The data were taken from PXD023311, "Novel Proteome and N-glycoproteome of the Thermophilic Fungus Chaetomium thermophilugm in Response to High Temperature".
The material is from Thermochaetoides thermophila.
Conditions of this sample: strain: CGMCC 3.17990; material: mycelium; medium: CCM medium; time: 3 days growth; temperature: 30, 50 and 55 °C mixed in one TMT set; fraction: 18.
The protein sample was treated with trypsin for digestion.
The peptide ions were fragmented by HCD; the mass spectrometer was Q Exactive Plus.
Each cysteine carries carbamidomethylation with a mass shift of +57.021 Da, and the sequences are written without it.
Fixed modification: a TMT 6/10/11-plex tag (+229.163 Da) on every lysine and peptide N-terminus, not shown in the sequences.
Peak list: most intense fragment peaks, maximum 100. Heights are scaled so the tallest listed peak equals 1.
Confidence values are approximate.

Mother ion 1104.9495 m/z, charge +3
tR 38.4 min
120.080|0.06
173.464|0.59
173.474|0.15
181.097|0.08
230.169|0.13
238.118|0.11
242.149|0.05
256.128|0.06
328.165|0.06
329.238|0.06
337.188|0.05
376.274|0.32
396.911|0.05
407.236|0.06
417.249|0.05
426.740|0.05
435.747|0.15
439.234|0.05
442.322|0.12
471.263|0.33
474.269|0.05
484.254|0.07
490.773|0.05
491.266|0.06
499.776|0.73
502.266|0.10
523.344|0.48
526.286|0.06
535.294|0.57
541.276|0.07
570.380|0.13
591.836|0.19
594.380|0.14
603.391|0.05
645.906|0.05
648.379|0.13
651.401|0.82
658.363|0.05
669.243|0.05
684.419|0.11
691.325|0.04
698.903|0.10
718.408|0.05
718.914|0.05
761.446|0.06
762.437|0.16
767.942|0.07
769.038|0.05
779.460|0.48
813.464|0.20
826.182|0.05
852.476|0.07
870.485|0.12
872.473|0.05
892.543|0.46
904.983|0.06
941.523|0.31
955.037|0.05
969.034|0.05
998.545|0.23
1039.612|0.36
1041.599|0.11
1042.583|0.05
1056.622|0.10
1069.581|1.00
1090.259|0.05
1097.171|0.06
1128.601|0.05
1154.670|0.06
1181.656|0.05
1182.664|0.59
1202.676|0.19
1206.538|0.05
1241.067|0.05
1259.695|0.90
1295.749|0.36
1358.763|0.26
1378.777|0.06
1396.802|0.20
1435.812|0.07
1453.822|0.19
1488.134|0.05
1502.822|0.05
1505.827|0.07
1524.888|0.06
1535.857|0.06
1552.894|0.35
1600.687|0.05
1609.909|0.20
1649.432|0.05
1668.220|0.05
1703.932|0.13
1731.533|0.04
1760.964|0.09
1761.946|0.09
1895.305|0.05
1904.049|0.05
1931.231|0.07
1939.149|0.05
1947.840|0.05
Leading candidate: VIQNEGAGALLTGVGPTFVGYFLQGAFK, 99%
Formula: C150[13C]8H244N34[15N]2O41
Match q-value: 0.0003
Protein match: Putative mitochondrial phosphate carrier protein (CTHT_0005820, G0RY88)
Organism: Chaetomium thermophilum
Measured neutral mass: 3311.827 Da
Order not fixed by the main ion series: P16-T17
Fragment matches:
mz,ion
376.274,y1
523.344,y2
594.380,y3
651.401,y4
779.460,y5
892.543,y6
1039.612,y7
1202.676,y8
1259.695,y9
1358.763,y10
1505.827,y11
1703.932,y13
852.476,y13^2
1760.964,y14
329.238,b1
442.322,b2
570.380,b3
684.419,b4
813.464,b5
870.485,b6
941.523,b7
998.545,b8
1069.581,b9
1182.664,b10
1295.749,b11
1396.802,b12
1453.822,b13
1552.894,b14
1609.909,b15
762.437,y5-17
872.473,y14-17^2
1378.777,b12-18
1435.812,b13-18
1535.857,b14-17
1154.670,a10
1524.888,a14
238.118,internal-GPT-18
242.149,internal-IQ
256.128,internal-GPT
502.266,internal-PTFVG
120.080,imm F
230.169,tag ion